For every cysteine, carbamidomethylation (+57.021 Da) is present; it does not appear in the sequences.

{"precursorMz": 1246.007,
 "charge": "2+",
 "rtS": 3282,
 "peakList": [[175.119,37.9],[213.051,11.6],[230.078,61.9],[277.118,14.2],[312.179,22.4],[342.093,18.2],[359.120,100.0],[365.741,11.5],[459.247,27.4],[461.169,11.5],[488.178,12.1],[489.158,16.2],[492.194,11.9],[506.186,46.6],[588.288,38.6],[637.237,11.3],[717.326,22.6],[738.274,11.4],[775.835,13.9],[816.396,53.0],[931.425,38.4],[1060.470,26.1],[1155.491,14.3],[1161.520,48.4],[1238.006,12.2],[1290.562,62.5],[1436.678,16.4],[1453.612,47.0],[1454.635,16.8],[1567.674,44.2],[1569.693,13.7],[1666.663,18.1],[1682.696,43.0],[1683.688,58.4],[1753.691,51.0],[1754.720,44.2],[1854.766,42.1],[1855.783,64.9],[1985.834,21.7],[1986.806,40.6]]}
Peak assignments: 175.119 = y1+, 312.179 = y2+, 459.247 = y3+, 588.288 = y4+, 717.326 = y5+, 816.396 = y6+, 931.425 = y7+, 1060.470 = y8+, 1161.520 = y9+, 1290.562 = y10+, 1453.612 = y11+, 1567.674 = y12+, 1682.696 = y13+, 1854.766 = y15+, 1985.834 = y16+, 230.078 = b2+, 359.120 = b3+, 506.186 = b4+, 637.237 = b5+, 738.274 = b6+, 775.835 = y12-NH3++, 213.051 = b2-NH3+, 342.093 = b3-NH3+, 488.178 = b4-H2O+, 489.158 = b4-NH3+, 277.118 = EF internal, 1683.688 = y13+ iso1, 1855.783 = y15+ iso1
First choice: DNEFMTADNYETEDVEEFHR [confident]
Modifications: none; Molecular formula: C105H147N27O42S; Monoisotopic mass: 2489.9918 Da; Matched intensity: 79%; Backbone bonds with an ion: 18 of 19; Order not shown by the fragments: D1-N2

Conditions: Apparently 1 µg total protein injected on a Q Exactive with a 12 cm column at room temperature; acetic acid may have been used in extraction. Enzymatic digestion was performed using trypsin. Precursors were fragmented using HCD.